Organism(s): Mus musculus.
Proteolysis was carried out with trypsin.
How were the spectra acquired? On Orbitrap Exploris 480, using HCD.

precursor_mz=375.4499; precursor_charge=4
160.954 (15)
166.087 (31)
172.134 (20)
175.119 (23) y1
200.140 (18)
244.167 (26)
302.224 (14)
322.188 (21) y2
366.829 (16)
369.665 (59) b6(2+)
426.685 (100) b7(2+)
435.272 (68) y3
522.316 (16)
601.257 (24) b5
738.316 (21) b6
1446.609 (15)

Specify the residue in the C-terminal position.
Arginine, symbol R.

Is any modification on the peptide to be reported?
Negative.

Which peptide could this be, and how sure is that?
REDAEHNLVLFR
Probability: 99%

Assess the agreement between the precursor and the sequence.
By calculation the m/z is 375.4495, which means an error of +1.1 ppm.

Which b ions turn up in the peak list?
b5, b6 and b7.

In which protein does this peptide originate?
Peripherin (Prph, P15331), residues 194 to 205.

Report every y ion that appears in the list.
y1, y2 and y3.